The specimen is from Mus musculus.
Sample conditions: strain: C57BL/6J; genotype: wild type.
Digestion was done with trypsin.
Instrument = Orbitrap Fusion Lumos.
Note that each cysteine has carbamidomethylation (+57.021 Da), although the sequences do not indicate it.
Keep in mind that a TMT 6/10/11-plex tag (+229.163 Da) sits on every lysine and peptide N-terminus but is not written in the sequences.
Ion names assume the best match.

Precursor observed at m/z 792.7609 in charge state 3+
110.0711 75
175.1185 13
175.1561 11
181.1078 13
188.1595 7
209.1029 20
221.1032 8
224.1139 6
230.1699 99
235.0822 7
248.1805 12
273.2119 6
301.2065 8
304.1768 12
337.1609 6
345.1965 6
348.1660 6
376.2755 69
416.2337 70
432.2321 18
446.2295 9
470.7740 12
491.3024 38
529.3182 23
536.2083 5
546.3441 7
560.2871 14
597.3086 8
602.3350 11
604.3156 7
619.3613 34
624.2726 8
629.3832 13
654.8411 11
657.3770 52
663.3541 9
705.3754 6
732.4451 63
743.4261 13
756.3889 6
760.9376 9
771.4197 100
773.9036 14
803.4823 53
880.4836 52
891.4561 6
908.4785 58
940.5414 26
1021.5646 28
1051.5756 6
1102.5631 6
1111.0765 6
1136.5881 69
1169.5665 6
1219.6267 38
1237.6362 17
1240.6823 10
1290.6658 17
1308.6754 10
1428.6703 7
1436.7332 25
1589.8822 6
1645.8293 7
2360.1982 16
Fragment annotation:
376.2755 → y1+
491.3024 → y2+
619.3613 → y3+
732.4451 → y4+
803.4823 → y5+
940.5414 → y6+
470.7740 → y6++
1240.6823 → y9+
301.2065 → b1+
416.2337 → b2+
529.3182 → b3+
657.3770 → b4+
771.4197 → b5+
908.4785 → b6+
1021.5646 → b7+
1136.5881 → b8+
1237.6362 → b9+
1308.6754 → b10+
654.8411 → b10++
1436.7332 → b11+
602.3350 → y3-NH3+
1051.5756 → y7-NH3+
891.4561 → b6-NH3+
446.2295 → b6-NH3++
560.2871 → b8-NH3++
1219.6267 → b9-H2O+
1290.6658 → b10-H2O+
273.2119 → a1+
629.3832 → a4+
743.4261 → a5+
880.4836 → a6+
181.1078 → internal-HA-CO
209.1029 → internal-HA
337.1609 → internal-AQH
110.0711 → immonium H
230.1699 → intact tag
Candidate sequences:
1. ADLQNHLDTAQHALQDK (confidence 99%)
PTMs: only the fixed ones; Calculated mass: 2375.2599 Da; Mass error: +0.4 ppm; Backbone bonds with an ion: 16 of 16; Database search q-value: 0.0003; From protein: Early endosome antigen 1 (Eea1, Q8BL66); Residues: 663-679; Species: Mus musculus